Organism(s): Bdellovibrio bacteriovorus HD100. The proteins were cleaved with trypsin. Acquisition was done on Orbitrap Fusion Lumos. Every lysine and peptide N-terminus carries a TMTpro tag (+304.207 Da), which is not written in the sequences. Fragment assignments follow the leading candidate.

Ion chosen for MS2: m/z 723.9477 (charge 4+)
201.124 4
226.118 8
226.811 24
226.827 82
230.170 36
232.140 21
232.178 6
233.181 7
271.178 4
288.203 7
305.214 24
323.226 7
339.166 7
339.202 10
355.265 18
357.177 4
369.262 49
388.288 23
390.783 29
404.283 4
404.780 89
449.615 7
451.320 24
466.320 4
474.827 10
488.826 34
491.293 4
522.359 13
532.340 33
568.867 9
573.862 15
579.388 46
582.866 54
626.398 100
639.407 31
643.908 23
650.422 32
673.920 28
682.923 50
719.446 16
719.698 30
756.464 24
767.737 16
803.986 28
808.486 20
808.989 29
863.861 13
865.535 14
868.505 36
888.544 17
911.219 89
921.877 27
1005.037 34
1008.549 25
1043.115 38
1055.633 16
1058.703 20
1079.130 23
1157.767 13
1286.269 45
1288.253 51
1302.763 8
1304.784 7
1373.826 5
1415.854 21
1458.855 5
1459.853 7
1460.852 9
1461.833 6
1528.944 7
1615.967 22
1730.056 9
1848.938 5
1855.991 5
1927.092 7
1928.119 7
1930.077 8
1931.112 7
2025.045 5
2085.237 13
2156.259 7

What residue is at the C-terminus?
Residue: arginine (R).

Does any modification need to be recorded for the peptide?
No modification to report.

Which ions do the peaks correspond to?
y2 +IR at 288.203, y5 +PQI at 626.398, y6 +K at 1058.703, y7 +V at 1157.767, y7++ at 579.388, y8++ +E at 643.908, y9 +E at 1415.854, y10 +L at 1528.944, y11 +S at 1615.967, y11++ at 808.486, y16 at 2085.237, y16++ at 1043.115, y17 +A at 2156.259, b1++ +K at 369.262, b2++ +A at 404.780, b4++ +PA at 488.826, b5++ +S at 532.340, b6++ +T at 582.866, b7++ +L at 639.407, b8++ +S at 682.923, b10++ +LE at 803.986, b11++ +E at 868.505, b13+++ +VK at 756.464, y2-NH3 at 271.178, b6-H2O++ at 573.862, b8-H2O++ at 673.920, prec-H2O++++ at 719.446, prec-NH3++++ at 719.698, int. LS at 201.124, int. PQ at 226.118, int. PQI at 339.202, int. PAST at 357.177, whole tag at 305.214, y11++ iso1 at 808.989

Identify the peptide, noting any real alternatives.
1. KAPASTLSLEEVKPQIIR (high, 99%)

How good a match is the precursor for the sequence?
A theoretical m/z of 723.9480 puts the error at -0.4 ppm.